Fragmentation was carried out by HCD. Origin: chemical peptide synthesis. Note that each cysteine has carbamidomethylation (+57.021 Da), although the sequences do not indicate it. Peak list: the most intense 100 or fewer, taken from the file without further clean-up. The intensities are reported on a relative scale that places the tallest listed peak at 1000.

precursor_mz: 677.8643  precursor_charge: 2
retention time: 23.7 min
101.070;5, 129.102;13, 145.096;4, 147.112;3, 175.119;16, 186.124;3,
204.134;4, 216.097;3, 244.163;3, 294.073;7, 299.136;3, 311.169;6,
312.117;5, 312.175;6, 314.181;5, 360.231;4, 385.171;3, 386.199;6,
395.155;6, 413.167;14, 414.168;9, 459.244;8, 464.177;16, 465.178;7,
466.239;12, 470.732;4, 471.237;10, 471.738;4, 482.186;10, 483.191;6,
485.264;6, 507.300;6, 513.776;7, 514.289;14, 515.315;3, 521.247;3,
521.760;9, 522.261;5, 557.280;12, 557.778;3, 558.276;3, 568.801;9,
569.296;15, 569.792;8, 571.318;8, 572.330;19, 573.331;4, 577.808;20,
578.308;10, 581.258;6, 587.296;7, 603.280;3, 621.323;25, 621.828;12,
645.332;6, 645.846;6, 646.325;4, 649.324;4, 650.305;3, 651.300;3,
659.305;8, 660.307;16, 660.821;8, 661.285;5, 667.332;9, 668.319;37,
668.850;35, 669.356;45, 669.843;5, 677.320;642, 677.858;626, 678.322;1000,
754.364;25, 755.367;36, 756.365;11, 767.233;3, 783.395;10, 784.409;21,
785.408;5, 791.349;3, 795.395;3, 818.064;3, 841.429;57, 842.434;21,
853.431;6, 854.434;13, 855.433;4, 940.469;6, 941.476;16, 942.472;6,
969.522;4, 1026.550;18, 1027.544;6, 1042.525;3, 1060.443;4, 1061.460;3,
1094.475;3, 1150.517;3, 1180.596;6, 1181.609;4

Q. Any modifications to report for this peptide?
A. No reportable modification.

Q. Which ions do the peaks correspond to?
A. 175.119 [y1], 459.244 [y3], 572.330 [y4], 784.409 [y6], 841.429 [y7], 969.522 [y8], 485.264 [y8^2], 1026.550 [y9], 513.776 [y9^2], 577.808 [y10^2], 621.323 [y11^2], 386.199 [b4], 514.289 [b5], 571.318 [b6], 783.395 [b8], 1180.596 [b11], 568.801 [y10-H2O^2], 569.296 [y10-NH3^2], 311.169 [b3-H2O], 668.850 [precursor-H2O^2], 669.356 [precursor-NH3^2], 677.858 [precursor^2], 186.124 [internal GK], 216.097 [internal SQ], 314.181 [internal QGK], 101.070 [imm Q], 569.792 [y10-NH3^2 13C], 573.331 [y4 13C], 578.308 [y10^2 13C], 621.828 [y11^2 13C], 785.408 [y6 13C], 842.434 [y7 13C], 1027.544 [y9 13C], 1181.609 [b11 13C]

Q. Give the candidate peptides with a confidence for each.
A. LSQGKGPDIFHR, 0.99